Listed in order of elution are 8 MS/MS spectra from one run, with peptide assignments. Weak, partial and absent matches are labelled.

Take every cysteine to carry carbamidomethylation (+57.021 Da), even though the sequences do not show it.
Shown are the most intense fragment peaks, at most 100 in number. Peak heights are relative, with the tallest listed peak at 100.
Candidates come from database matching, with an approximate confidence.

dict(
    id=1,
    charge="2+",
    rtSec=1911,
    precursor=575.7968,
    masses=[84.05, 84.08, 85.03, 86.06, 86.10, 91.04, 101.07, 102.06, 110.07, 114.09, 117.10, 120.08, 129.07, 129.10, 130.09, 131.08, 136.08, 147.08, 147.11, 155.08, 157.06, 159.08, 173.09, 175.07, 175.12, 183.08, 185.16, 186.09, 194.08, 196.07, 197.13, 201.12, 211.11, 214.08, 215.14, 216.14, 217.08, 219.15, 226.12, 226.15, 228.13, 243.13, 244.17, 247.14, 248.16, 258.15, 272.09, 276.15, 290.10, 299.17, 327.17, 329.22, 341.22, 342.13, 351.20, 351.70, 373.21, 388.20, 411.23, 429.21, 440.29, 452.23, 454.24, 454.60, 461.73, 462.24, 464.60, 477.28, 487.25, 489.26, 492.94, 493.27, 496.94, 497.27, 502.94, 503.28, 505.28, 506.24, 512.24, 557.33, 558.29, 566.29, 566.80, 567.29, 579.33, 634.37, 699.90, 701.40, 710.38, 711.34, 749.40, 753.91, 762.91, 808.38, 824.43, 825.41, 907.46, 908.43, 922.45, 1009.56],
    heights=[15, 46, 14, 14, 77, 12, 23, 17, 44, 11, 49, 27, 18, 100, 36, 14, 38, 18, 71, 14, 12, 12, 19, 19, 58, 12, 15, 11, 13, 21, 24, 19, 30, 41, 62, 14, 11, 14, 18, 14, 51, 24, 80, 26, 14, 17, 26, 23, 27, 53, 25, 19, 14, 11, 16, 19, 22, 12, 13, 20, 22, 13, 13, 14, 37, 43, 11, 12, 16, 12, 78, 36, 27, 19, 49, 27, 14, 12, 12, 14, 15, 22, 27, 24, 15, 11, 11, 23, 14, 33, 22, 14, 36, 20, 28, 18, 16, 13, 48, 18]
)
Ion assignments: 129.10 y1-H2O+, 86.10 immonium L/I, 147.11 y1+, 299.17 a3+, 84.08 immonium K-NH3, 110.07 immonium H, 214.08 b2+, 130.09 y1-NH3+, 711.34 y6+, 824.43 y7+, 566.80 precursor-H2O++, 327.17 b3+, 567.29 precursor-NH3++, 276.15 y2+, 373.21 y3+, 196.07 b2-H2O+, 429.21 b8-H2O++, 129.07 a1+, 102.06 immonium E, 258.15 y2-H2O+, 487.25 y4+, 84.05 immonium E-H2O, 489.26 y9-NH3++, 157.06 b1+, 186.09 a2+
Match: (ac)-NGLLSHNPEK
Certainty: 0.85
Close rivals: none in contention
Mods: acetylation on the N-terminus
Molecular formula: C49H79N15O17
Precursor mass error: +1.1 ppm
Matched intensity: 32%
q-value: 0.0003
Observed mass: 1149.579 Da

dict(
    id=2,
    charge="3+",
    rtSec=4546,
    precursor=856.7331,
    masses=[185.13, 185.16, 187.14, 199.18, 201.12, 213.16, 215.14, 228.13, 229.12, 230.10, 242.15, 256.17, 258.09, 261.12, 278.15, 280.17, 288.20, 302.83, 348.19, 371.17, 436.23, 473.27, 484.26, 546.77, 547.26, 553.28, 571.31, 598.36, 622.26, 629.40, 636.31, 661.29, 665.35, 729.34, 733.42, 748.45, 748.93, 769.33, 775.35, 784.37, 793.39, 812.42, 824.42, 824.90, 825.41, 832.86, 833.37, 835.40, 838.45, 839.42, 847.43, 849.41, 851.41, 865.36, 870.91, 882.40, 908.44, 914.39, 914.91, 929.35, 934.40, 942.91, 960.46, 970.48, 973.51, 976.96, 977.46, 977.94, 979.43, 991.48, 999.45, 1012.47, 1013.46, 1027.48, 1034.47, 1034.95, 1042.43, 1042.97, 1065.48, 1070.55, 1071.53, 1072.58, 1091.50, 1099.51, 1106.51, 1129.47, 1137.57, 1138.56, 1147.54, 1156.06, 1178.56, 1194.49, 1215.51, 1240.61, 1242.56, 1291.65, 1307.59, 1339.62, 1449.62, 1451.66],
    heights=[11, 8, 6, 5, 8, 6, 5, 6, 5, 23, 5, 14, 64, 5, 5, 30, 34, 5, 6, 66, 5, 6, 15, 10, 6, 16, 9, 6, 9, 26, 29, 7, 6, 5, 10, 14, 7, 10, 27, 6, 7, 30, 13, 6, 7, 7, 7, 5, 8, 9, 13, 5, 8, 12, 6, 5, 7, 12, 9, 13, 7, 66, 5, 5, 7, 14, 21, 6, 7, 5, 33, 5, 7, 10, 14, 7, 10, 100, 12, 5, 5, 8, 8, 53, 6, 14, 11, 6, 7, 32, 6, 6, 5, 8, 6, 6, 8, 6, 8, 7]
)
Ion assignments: 1042.97 y18++, 371.17 b3+, 942.91 y16++, 258.09 b2+, 1099.51 y19++, 999.45 y17++, 1156.06 y20++, 636.31 y5+, 775.35 y13++, 230.10 a2+, 553.28 b5-H2O+, 484.26 b4+, 1034.47 y18-NH3++, 914.39 y15++, 546.77 y9++, 201.12 internal IS, 833.37 y14++ isotope, 661.29 y11++, 1147.54 y20-NH3++, 934.40 y16-NH3++, 832.86 y14++, 547.26 y4-H2O+, 436.23 y3+, 229.12 internal VE
Match: (+26)-ACLISLGYDVENDRQGDAEFNR
Certainty: 0.85
Close rivals: none in contention
Mods: an acetaldehyde adduct on the N-terminus
Precursor mass error: +2.5 ppm
Matched intensity: 48%
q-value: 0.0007
Observed mass: 2567.177 Da

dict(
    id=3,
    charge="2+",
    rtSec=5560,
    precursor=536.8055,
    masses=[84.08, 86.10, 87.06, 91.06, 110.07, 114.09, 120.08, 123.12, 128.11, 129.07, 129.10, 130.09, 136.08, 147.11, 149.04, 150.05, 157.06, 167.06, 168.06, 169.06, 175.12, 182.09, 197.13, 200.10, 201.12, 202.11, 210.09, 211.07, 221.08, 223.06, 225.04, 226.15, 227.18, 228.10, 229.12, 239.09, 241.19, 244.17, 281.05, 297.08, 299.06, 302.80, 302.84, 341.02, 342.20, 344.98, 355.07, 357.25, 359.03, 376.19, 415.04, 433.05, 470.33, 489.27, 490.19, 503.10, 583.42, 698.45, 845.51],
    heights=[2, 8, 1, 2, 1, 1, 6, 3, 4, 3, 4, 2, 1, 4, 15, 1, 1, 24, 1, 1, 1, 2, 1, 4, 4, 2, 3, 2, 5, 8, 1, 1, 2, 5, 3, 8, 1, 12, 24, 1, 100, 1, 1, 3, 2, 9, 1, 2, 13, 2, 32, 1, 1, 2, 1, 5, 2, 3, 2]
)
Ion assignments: 244.17 y2+, 86.10 immonium L/I, 120.08 immonium F, 228.10 b2+, 200.10 a2+, 129.10 y1-H2O+, 147.11 y1+, 210.09 b2-H2O+, 698.45 y6+, 129.07 a1+, 357.25 y3+, 84.08 immonium K-NH3, 845.51 y7+, 211.07 b2-NH3+, 130.09 y1-NH3+, 583.42 y5+, 87.06 immonium N, 226.15 y2-H2O+, 157.06 b1+, 490.19 b4+, 470.33 y4+
Match: (ac)-NAFDLLLPK
Certainty: 0.75
Close rivals: none in contention
Observed mass: 1071.596 Da

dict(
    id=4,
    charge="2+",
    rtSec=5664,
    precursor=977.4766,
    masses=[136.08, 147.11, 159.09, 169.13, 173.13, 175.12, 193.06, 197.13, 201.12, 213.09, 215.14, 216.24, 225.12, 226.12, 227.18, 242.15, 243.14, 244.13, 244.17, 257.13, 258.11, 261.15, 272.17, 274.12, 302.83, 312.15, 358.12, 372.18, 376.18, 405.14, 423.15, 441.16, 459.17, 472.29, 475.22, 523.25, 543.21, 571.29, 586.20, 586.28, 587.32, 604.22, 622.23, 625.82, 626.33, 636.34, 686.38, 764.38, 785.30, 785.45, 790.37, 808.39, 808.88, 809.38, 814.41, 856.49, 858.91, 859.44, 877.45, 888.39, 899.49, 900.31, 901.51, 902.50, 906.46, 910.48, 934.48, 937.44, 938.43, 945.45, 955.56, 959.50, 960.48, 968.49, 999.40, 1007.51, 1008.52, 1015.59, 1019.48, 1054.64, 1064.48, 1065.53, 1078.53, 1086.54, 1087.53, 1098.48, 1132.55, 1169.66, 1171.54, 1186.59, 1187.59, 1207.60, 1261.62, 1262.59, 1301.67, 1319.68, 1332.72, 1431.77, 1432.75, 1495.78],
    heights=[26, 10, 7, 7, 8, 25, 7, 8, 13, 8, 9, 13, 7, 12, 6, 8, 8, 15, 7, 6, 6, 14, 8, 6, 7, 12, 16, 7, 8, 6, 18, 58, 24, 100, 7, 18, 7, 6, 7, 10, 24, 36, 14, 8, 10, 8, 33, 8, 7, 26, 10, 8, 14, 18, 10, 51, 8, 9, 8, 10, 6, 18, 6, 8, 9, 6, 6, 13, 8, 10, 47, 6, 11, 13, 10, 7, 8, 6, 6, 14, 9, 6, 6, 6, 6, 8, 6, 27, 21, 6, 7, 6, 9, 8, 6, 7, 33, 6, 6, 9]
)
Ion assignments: 472.29 y4+, 441.16 b4-H2O+, 856.49 y8+, 955.56 y9+, 604.22 b5-H2O+, 686.38 y6+, 1332.72 y12+, 1169.66 y11+, 785.45 y7+, 136.08 immonium Y, 175.12 y1+, 459.17 b4+, 587.32 y5+, 900.31 b7+, 358.12 b3+, 622.23 b5+, 1054.64 y10+, 201.12 internal VT, 312.15 internal VDP, 999.40 b8+, 1495.78 y13+, 173.13 internal VT-CO, 1098.48 b9+, 197.13 internal PV, 213.09 internal DP, 169.13 internal PV-CO, 543.21 internal TYYD, 785.30 b6+
Match: (ac)-EGETYYDVVAVVDPVTR
Certainty: 0.90
Close rivals: none in contention
Mods: acetylation on the N-terminus
Molecular formula: C87H132N20O31
Precursor mass error: +1.0 ppm
Matched intensity: 52%
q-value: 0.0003
Observed mass: 1952.939 Da

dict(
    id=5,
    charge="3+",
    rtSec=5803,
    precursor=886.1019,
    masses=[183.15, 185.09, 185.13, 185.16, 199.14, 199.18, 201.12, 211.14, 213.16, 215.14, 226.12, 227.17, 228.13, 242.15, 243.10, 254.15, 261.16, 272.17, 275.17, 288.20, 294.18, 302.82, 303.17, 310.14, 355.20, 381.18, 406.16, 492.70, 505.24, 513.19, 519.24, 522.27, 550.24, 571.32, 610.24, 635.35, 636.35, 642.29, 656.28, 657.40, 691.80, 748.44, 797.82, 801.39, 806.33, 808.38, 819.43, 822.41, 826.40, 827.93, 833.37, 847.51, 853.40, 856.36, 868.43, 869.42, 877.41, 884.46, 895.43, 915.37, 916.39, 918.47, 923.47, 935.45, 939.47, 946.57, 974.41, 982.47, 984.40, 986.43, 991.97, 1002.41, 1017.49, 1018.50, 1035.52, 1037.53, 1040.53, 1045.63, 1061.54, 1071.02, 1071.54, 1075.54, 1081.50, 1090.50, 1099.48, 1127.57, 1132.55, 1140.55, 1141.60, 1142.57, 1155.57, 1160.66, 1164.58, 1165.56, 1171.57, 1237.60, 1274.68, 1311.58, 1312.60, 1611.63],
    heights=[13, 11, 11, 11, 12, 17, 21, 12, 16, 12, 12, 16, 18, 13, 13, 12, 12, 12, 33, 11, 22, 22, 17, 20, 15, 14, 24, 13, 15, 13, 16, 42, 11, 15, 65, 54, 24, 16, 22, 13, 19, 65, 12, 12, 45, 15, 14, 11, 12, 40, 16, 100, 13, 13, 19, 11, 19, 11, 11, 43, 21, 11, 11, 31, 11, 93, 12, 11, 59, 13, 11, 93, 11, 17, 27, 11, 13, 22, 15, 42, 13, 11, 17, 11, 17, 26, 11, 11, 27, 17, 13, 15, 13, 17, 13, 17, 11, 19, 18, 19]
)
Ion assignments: 847.51 y7+, 946.57 y8+, 1002.41 b9+, 748.44 y6+, 610.24 internal PPDAND, 984.40 b9-H2O+, 635.35 y5+, 806.33 b15++, 915.37 b8+, 522.27 y4+, 827.93 y15++, 275.17 a2+, 656.28 b12++, 1045.63 y9+, 294.18 y2+, 310.14 internal PPD, 1611.63 b15+, 691.80 b13++, 228.13 internal LN, 303.17 b2+, 1099.48 b10+, 199.18 internal IL-CO, 227.17 internal IL, 213.16 internal VI, 642.29 b5+, 1160.66 y10+, 505.24 y4-NH3+, 381.18 internal PPDA, 819.43 y15-NH3++, 513.19 internal PDAND, 492.70 b9-H2O++, 199.14 internal VV, 797.82 b15-NH3++, 974.41 a9+, 185.16 internal VI-CO, 550.24 b10++, 185.09 internal SP
Match: (+26)-IYSHDGTDSPPDANDVVVILNNFK
Certainty: 0.60
Close rivals: none in contention
Observed mass: 2655.284 Da

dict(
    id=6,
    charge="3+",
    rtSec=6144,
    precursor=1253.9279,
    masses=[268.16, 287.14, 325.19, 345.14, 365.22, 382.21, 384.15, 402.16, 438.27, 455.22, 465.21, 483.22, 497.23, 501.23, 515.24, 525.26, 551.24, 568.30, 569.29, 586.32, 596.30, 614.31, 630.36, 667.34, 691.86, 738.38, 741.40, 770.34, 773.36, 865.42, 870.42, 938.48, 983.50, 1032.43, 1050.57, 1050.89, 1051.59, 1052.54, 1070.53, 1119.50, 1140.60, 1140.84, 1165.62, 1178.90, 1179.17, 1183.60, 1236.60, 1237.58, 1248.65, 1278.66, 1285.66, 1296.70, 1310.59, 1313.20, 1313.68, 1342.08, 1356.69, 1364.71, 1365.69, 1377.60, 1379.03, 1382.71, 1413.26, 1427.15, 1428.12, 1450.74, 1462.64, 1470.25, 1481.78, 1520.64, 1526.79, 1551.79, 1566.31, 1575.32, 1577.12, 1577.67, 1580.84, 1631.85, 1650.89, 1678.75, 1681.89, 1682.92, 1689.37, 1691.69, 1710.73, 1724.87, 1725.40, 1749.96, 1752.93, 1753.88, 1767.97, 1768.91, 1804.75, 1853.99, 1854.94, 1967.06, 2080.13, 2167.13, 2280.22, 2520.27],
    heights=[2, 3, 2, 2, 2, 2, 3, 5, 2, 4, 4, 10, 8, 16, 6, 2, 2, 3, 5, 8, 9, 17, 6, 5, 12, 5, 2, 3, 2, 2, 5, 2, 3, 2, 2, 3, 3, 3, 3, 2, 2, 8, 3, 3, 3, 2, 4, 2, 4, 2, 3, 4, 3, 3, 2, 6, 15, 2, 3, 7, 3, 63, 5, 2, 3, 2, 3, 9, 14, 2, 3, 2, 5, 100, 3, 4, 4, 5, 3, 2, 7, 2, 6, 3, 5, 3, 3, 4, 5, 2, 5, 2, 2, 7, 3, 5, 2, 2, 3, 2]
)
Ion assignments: 1140.84 y30+++, 1377.60 y23++, 1342.08 y22++, 1710.73 y30++, 1691.69 y13+, 770.34 y6+, 1462.64 y25++, 1427.15 y24++, 1032.43 y8+, 1804.75 y14+, 365.22 y3+
Match: ILIPGINDAVAPVTDEEHALYDH(ox)IDFDM(ox)EEFAK
Certainty: 0.35
Close rivals: none in contention
Observed mass: 3758.762 Da

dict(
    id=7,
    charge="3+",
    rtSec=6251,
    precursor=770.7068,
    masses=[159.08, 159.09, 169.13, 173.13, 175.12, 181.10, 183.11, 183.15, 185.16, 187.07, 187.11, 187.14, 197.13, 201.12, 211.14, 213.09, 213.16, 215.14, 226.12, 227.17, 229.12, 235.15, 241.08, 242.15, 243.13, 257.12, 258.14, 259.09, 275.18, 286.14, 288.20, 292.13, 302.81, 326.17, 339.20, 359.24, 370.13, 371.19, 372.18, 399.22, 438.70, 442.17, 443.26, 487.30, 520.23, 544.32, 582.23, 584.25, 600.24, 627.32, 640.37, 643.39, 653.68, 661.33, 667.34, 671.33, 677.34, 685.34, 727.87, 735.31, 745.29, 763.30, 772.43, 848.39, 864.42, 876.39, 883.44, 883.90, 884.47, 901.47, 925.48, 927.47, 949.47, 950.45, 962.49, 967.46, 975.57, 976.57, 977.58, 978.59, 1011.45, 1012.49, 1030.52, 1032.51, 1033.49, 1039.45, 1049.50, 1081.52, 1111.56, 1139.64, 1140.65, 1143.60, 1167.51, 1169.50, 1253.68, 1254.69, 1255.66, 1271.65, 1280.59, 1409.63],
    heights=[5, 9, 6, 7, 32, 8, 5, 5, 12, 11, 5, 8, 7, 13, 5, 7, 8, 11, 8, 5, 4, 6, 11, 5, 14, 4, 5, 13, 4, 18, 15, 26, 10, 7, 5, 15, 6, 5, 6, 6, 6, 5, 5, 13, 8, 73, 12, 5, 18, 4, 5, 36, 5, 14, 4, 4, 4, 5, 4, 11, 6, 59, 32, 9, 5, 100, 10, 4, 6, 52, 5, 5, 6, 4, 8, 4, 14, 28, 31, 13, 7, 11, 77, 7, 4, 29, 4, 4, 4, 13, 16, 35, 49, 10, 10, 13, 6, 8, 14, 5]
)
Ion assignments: 876.39 b7+, 1030.52 y9+, 544.32 y5+, 763.30 b6+, 901.47 y8+, 1167.51 b9+, 643.39 y6+, 1143.60 y10+, 772.43 y7+, 175.12 y1+, 1039.45 b8+, 292.13 internal YQ, 600.24 b5+, 286.14 internal EVG, 288.20 y2+, 359.24 y3+, 1280.59 b10+, 243.13 internal IE, 487.30 y4+, 259.09 internal EE, 201.12 internal EV-CO, 582.23 b5-H2O+, 1012.49 y9-H2O+, 241.08 internal EE-H2O, 735.31 a6+, 215.14 internal IE-CO, 848.39 a7+, 1271.65 y11+, 520.23 b8++, 745.29 b6-H2O+, 438.70 b7++, 159.08 internal SA, 442.17 b3+, 242.15 internal QI, 1409.63 b11+, 584.25 b9++, 371.19 internal QIE, 883.90 b14++, 229.12 internal EV, 627.32 y11-H2O++, 257.12 internal GQA
Match: (ac)-HFDSAYLYQIEEEVGQAIR
Certainty: 0.50
Close rivals: none in contention
Observed mass: 2309.099 Da

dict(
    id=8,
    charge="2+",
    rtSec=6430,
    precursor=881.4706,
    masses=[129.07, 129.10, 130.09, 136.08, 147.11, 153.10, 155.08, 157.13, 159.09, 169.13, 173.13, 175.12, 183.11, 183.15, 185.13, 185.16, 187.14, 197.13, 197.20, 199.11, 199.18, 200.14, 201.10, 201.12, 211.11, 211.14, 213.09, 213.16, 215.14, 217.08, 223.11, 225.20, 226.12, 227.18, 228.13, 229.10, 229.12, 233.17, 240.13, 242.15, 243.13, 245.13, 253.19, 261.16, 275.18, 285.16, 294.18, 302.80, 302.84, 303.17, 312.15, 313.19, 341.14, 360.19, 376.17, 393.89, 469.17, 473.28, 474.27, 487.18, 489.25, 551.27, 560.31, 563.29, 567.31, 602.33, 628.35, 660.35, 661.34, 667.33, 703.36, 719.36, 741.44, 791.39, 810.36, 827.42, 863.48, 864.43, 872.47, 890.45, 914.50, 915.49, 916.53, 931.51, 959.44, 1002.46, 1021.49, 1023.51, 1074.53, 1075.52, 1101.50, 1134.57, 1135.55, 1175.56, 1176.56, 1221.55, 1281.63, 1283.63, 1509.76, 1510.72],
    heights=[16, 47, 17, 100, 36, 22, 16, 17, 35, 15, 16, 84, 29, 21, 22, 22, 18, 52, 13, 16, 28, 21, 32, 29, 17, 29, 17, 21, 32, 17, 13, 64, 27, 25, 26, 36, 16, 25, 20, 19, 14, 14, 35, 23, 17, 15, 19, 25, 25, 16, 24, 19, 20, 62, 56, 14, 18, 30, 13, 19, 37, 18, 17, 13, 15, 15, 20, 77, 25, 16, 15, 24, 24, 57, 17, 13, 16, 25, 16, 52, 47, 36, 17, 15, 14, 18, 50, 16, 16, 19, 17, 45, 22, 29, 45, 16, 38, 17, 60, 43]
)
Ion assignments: 175.12 y1+, 660.35 y6+, 225.20 a2+, 1509.76 y13+, 791.39 y7+, 376.17 internal PMF, 890.45 y8+, 1021.49 y9+, 1134.57 y10+, 1281.63 y11+, 489.25 y4-NH3+, 253.19 b2+, 719.36 internal PMFLMV, 741.44 b6+, 628.35 b5+, 872.47 b7+, 245.13 y2-NH3+, 563.29 y5+
Match: (+26)-LLPMFLMVMPGMISR
Certainty: 0.75
Close rivals: none in contention
Observed mass: 1760.927 Da

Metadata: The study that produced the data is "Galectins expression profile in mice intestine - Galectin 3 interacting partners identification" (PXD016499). Origin (species): Mus musculus. The study asks whether glycolipid- and galectin-driven (GL-Lect) endocytosis operates in mouse intestinal enterocytes. Galectins in jejunum enterocyte lysates were enriched with lactose beads and identified by MS. His-tagged galectin-3 bound to jejunum (versus PBS alone) was pulled down with Ni-NTA to identify its binding partners. Jejunum enterocyte lysates (Triton X-100/NP40); lactose-agarose pull-down with on-bead trypsin/LysC digestion, or Gal3-His Ni-NTA pull-down, SDS-PAGE band, in-gel digestion, StageTip desalting; nanoLC-MS/MS on Q Exactive HF-X or Orbitrap Fusion. Sample conditions: strain: C57BL/6; material: jejunum enterocytes. Peptides were produced with trypsin as the protease. Fragmentation mode: HCD.